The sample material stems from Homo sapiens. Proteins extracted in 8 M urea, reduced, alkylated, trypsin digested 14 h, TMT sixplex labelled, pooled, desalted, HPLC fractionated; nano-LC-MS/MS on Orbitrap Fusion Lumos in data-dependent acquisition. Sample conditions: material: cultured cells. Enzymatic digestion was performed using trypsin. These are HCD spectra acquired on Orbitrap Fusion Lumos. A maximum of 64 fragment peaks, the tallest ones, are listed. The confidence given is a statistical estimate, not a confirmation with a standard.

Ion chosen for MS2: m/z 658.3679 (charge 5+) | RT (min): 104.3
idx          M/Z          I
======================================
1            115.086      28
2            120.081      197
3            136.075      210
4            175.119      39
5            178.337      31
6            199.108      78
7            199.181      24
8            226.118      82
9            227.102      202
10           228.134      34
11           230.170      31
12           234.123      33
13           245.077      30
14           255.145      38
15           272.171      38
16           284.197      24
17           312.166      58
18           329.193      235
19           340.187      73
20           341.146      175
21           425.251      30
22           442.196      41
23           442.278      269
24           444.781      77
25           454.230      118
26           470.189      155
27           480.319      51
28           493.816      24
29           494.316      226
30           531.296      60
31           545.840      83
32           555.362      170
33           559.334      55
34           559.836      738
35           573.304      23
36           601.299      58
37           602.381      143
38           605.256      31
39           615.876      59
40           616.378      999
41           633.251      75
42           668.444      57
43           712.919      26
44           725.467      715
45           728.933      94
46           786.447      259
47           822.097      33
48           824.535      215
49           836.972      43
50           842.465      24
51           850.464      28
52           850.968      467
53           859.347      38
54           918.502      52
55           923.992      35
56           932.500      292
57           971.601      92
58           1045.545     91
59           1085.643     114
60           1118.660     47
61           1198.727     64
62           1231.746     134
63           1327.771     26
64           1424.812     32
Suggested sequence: (tmt)-VSDK(tmt)VMIPQDEYPEINFVGLLIGPR
Match confidence: very strong
PTMs: a TMT 6/10/11-plex tag on the N-terminus and a TMT 6/10/11-plex tag on K4
Chemical formula: C145[13C]8H245N33[15N]2O42S
Matched intensity: 90%
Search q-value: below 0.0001
Residues the ladder does not order: V1-D3, P8-Q9
Annotated peaks: y1 at 175.119, y2 at 272.171, y3 at 329.193, y4 at 442.278, y5 at 555.362, y6 at 668.444, y7 at 725.467, y8 at 824.535, y9 at 971.601, y10 at 1085.643, y11 at 1198.727, y12 at 1327.771, y13 at 1424.812, y13^2 at 712.919, b3 at 531.296, b4^2 at 444.781, b5^2 at 494.316, b6 at 1118.660, b6^2 at 559.836, b7 at 1231.746, b7^2 at 616.378, b9^2 at 728.933, b10^2 at 786.447, b11^2 at 850.968, b12^2 at 932.500, b14^2 at 1045.545, y2-NH3 at 255.145, y3-NH3 at 312.166, y4-NH3 at 425.251, y15-NH3^2 at 850.464, b12-NH3^2 at 923.992, int(PE-CO) at 199.108, int(PQ) at 226.118, int(PE) at 227.102, int(IN) at 228.134, int(DE) at 245.077, int(GLL) at 284.197, int(PEI) at 340.187, int(PQD) at 341.146, int(IPQD) at 454.230, int(PQDE) at 470.189, int(PEINF) at 601.299, int(PQDEY) at 633.251, imm. F at 120.081, imm. Y at 136.075, cleaved tag at 230.170